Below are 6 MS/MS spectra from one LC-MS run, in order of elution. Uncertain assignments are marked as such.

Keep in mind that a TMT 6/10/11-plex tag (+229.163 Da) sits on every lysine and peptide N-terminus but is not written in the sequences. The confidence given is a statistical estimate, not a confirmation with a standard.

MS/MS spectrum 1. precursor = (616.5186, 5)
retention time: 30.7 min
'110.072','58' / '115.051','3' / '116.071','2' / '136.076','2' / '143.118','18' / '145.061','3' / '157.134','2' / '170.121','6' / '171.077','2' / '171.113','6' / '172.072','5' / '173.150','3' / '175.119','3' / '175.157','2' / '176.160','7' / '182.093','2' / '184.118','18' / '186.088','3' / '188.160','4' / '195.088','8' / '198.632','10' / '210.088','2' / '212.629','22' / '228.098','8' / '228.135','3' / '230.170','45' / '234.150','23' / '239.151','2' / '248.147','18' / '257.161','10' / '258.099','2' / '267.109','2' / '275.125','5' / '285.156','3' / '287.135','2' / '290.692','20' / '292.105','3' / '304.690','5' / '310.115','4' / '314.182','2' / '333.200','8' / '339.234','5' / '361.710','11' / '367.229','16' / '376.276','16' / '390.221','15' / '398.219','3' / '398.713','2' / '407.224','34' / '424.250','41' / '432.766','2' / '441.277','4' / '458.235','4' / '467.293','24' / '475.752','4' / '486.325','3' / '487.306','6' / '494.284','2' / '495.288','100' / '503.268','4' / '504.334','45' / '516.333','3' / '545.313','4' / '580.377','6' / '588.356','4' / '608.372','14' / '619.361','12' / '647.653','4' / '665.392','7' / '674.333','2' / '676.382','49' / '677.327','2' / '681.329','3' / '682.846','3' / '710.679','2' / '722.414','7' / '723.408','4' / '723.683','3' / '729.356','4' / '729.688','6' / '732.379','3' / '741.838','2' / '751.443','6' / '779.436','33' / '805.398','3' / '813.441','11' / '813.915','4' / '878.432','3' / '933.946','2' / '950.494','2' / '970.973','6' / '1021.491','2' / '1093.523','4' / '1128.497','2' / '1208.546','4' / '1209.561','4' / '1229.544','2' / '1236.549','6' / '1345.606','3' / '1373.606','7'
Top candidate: HGAIGGGIGSTGQEYVREEHHGDQK as its M+1 isotope
P(correct): 0.99
Could also be: -
Monoisotopic mass: 3076.5481 Da
Protein's organism: Pisum sativum
Observed mass: 3077.557 Da (M+1 peak)
Matched peaks:
376.28,y1
504.33,y2
619.36,y3
676.38,y4
813.44,y5
407.22,y5++
950.49,y6
475.75,y6++
682.85,y9++
732.38,y10++
813.92,y11++
878.43,y12++
970.97,y14++
647.65,y14+++
1021.49,y15++
681.33,y15+++
1093.52,y17++
729.36,y17+++
367.23,b1
184.12,b1++
424.25,b2
212.63,b2++
495.29,b3
248.15,b3++
608.37,b4
304.69,b4++
665.39,b5
333.20,b5++
722.41,b6
361.71,b6++
779.44,b7
390.22,b7++
486.33,y2-H2O
487.31,y2-NH3
398.22,y5-H2O++
398.71,y5-NH3++
674.33,y9-NH3++
805.40,y11-NH3++
933.95,y13-NH3++
339.23,a1
467.29,a3
580.38,a4
751.44,a7
115.05,internal GG
143.12,internal IG-CO
145.06,internal GS
171.11,internal IG
172.07,internal GGG
186.09,internal GQ
195.09,internal HG
228.14,internal IGG
267.11,internal EH
275.13,internal HH
285.16,internal IGGG
287.14,internal TGQ
310.12,internal HGD
110.07,immonium H
136.08,immonium Y
230.17,intact tag
729.69,y17+++ iso1

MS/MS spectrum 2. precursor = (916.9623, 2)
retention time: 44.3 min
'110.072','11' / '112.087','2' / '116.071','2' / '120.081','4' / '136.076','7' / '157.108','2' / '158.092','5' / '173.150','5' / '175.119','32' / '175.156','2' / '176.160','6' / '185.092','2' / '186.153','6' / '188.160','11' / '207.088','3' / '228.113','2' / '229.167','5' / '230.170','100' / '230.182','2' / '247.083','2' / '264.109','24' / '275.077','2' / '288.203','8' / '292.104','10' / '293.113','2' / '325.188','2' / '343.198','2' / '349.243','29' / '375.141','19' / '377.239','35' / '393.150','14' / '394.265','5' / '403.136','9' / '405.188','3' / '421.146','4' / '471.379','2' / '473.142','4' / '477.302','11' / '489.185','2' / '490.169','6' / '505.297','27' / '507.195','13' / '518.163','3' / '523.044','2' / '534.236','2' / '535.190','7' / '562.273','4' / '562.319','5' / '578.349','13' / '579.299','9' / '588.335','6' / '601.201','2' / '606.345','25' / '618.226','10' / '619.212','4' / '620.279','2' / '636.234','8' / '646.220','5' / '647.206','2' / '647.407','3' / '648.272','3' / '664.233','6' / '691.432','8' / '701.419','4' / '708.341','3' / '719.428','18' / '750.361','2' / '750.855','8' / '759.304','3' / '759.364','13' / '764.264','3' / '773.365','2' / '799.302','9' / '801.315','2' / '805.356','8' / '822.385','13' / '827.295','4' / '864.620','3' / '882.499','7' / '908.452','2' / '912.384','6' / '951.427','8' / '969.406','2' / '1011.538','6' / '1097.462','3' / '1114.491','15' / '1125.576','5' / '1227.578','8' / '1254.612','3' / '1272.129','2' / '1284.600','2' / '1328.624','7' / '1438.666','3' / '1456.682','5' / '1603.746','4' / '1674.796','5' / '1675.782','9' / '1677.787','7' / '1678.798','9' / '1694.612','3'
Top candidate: FQTLYENEN[-17.0265]GHIR
P(correct): 0.70
Could also be: -
Observed mass: 1831.910 Da
Matched peaks:
175.12,y1
288.20,y2
579.30,y5
708.34,y6
822.39,y7
951.43,y8
1114.49,y9
1227.58,y10
1328.62,y11
1456.68,y12
377.24,b1
505.30,b2
606.35,b3
719.43,b4
882.50,b5
1011.54,b6
1125.58,b7
1254.61,b8
773.37,b11++
157.11,y1-H2O
158.09,y1-NH3
562.27,y5-NH3
805.36,y7-NH3
1097.46,y9-NH3
1438.67,y12-H2O
588.34,b3-H2O
701.42,b4-H2O
349.24,a1
477.30,a2
578.35,a3
691.43,a4
908.45,parent-NH3++
292.10,internal N[-17.0265]GH
293.11,internal YE
325.19,internal QTL-H2O
343.20,internal QTL
405.19,internal N[-17.0265]GHI
421.15,internal EN[-17.0265]GH
110.07,immonium H
112.09,immonium R-NH3
120.08,immonium F
136.08,immonium Y
230.17,intact tag

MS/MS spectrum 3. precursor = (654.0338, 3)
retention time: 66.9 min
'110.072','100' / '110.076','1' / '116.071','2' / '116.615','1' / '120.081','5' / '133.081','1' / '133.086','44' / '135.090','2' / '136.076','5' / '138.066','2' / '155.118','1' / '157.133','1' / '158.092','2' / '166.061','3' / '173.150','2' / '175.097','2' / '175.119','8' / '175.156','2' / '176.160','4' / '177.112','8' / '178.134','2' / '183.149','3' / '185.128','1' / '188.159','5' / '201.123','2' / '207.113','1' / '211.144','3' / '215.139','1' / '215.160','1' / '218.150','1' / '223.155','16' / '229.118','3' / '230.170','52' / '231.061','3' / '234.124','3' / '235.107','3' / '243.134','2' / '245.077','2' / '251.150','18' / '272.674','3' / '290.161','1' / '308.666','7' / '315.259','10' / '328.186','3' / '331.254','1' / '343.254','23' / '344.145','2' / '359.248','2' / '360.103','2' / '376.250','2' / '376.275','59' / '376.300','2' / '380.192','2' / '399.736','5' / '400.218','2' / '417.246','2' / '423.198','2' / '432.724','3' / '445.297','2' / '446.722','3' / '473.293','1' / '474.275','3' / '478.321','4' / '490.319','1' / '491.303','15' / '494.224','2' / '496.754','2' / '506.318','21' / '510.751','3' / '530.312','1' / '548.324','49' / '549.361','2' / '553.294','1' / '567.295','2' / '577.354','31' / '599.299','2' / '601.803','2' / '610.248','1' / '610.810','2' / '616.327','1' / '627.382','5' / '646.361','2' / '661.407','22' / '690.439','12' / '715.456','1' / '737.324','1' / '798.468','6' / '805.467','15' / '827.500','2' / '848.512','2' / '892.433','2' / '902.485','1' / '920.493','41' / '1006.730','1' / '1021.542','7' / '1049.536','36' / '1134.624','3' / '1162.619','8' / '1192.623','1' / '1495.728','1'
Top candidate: LYALDDELHLGN[+0.9840]K
P(correct): 0.99
Could also be: -
Monoisotopic mass: 1959.0719 Da
Precursor error: +3.9 ppm
Protein's organism: Pisum sativum
Observed mass: 1959.080 Da
Matched peaks:
376.28,y1
491.30,y2
548.32,y3
661.41,y4
798.47,y5
399.74,y5++
343.25,b1
506.32,b2
577.35,b3
690.44,b4
805.47,b5
920.49,b6
1049.54,b7
1162.62,b8
359.25,y1-NH3
473.29,y2-H2O
474.28,y2-NH3
530.31,y3-H2O
902.49,b6-H2O
315.26,a1
478.32,a2
549.36,a3
1021.54,a7
1134.62,a8
157.13,internal AL-CO
185.13,internal AL
201.12,internal LD-CO
207.11,internal YA-CO
215.14,internal EL-CO
223.16,internal LH-CO
229.12,internal LD
231.06,internal DD
235.11,internal YA
243.13,internal EL
245.08,internal DE
251.15,internal LH
344.15,internal LDD
360.10,internal DDE
380.19,internal ELH
423.20,internal HLGN[+0.9840]
110.07,immonium H
136.08,immonium Y
230.17,intact tag

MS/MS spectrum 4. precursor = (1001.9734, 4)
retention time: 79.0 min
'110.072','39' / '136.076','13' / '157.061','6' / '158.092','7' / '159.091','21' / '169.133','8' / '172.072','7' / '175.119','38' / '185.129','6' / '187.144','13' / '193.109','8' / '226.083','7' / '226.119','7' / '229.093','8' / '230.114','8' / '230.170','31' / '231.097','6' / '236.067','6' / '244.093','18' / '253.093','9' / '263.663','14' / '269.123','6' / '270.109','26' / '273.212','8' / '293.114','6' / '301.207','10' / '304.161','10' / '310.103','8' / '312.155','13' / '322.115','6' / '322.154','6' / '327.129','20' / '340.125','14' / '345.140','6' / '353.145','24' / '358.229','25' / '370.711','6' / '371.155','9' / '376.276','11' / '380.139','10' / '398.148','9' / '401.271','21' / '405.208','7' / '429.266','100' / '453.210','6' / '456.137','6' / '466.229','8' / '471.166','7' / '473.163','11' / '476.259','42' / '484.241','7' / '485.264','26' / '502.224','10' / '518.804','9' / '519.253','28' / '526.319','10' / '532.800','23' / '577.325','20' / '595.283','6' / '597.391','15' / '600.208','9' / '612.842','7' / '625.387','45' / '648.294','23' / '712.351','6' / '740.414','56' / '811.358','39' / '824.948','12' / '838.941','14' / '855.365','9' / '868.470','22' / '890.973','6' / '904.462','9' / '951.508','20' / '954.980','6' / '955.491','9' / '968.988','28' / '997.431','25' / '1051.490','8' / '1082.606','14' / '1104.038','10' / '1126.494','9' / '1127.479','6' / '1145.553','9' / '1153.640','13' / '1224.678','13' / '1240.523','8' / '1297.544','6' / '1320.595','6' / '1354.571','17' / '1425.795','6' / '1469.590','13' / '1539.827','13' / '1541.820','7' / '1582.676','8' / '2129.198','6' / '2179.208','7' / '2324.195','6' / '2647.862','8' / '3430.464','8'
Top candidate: AGAPVDQTIAALSDHMEPGDTIIDGGNEWYENTER as its M+3 isotope
P(correct): 0.99
Could also be: -
Monoisotopic mass: 4000.8588 Da
Protein's organism: Pisum sativum
Observed mass: 4003.864 Da (M+3 peak)
Matched peaks:
175.12,y1
304.16,y2
405.21,y3
519.25,y4
648.29,y5
811.36,y6
997.43,y7
1240.52,y9
1297.54,y10
1354.57,y11
1469.59,y12
1582.68,y13
301.21,b1
358.23,b2
429.27,b3
526.32,b4
625.39,b5
740.41,b6
868.47,b7
1082.61,b9
1153.64,b10
1224.68,b11
1539.83,b14
838.94,b15++
904.46,b16++
968.99,b17++
158.09,y1-NH3
502.22,y4-NH3
951.51,b8-H2O
1145.55,b21-NH3++
273.21,a1
401.27,a3
597.39,a5
172.07,internal GN
185.13,internal IA
226.12,internal GAP
229.09,internal GGN
230.11,internal QT
231.10,internal TE
244.09,internal DQ
253.09,internal DH
270.11,internal PGD
293.11,internal YE
312.16,internal PVD
322.12,internal SDH-H2O
327.13,internal DQT-H2O
340.13,internal SDH
345.14,internal DQT
371.16,internal PGDT
380.14,internal HME-H2O
398.15,internal HME
453.21,internal LSDH
471.17,internal SDHM
484.24,internal PGDTI
110.07,immonium H
136.08,immonium Y
159.09,immonium W
230.17,intact tag

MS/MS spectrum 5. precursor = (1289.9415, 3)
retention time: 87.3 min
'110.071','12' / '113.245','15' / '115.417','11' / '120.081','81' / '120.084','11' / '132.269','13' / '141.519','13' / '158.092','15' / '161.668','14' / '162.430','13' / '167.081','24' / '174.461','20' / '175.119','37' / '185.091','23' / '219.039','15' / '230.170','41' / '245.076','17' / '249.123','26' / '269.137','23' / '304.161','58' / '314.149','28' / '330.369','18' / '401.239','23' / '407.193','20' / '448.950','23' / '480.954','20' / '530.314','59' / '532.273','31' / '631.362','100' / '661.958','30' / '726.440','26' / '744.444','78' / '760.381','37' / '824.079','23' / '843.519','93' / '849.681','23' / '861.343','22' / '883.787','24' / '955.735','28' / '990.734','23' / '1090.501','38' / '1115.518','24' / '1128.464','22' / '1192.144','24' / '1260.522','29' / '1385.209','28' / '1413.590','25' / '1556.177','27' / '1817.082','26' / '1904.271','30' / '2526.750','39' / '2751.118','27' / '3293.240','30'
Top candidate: ATGATLVSTFSDMEGEETFEPSFLGSADEVVEER as its M+1 isotope
P(correct): 0.50
Could also be: ATGATLVSTFADM[+15.9949]EGEETFEPSFLGSADEVVEER as its M+1 isotope (0.35)
Different peptides fit this precursor.
Observed mass: 3866.803 Da (M+1 peak)
Matched peaks (best match):
175.12,y1
304.16,y2
532.27,y4
760.38,y6
1090.50,y10
530.31,b4
631.36,b5
744.44,b6
843.52,b7
158.09,y1-NH3
726.44,b6-H2O
167.08,internal PS-H2O
185.09,internal PS
245.08,internal DE
249.12,internal TF
401.24,internal TLVS
120.08,immonium F
230.17,intact tag

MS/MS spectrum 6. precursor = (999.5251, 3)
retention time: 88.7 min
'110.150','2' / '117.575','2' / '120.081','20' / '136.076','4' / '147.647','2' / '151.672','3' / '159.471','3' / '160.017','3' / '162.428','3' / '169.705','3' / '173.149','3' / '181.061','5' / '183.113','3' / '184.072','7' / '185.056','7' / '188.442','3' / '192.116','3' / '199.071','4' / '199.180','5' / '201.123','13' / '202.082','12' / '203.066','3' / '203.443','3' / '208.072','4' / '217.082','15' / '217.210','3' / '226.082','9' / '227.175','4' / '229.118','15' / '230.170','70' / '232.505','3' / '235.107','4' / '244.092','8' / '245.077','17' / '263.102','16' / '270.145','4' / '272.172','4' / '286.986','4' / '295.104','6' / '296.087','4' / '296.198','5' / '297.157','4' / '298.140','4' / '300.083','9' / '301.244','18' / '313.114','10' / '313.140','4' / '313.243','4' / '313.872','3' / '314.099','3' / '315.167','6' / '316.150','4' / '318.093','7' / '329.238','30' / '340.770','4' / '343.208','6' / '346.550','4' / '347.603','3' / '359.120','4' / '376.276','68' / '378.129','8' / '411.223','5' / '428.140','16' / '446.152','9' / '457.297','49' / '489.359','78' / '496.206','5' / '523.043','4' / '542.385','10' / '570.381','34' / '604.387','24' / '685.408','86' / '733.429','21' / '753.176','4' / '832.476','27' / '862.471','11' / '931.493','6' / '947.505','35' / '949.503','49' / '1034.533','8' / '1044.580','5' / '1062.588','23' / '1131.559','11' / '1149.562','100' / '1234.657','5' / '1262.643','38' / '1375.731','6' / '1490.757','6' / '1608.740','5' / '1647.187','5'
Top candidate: VQIDFDSDLIDENSLLSEEDLK as its M+1 isotope
P(correct): 0.95
Could also be: -
Monoisotopic mass: 2994.5327 Da
Protein's organism: Pisum sativum
Observed mass: 2995.553 Da (M+1 peak)
Matched peaks:
376.28,y1
489.36,y2
604.39,y3
733.43,y4
862.47,y5
949.50,y6
1062.59,y7
329.24,b1
457.30,b2
570.38,b3
685.41,b4
832.48,b5
947.51,b6
1034.53,b7
1149.56,b8
1262.64,b9
1375.73,b10
1490.76,b11
931.49,y6-H2O
1044.58,y7-H2O
1131.56,b8-H2O
301.24,a1
542.39,a3
1234.66,a9
183.11,internal SL-H2O
184.07,internal NS-H2O
185.06,internal DS-H2O
199.07,internal SE-H2O
199.18,internal LI-CO
201.12,internal SL
202.08,internal NS
203.07,internal DS
217.08,internal SE
226.08,internal EN-H2O
227.18,internal LI
229.12,internal ID
235.11,internal DF-CO
244.09,internal EN
245.08,internal DE
263.10,internal DF
297.16,internal NSL-H2O
298.14,internal SDL-H2O
300.08,internal DSD-H2O
315.17,internal NSL
316.15,internal SDL
318.09,internal DSD
359.12,internal DEN
378.13,internal DFD
446.15,internal DENS
120.08,immonium F
230.17,intact tag

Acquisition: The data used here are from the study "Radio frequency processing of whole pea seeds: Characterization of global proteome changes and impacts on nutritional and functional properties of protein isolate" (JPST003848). Species sampled: Lathyrus oleraceus subsp. oleraceus. Recorded for this sample: material: seed protein isolate. Digest: trypsin. Acquisition: HCD on Q Exactive.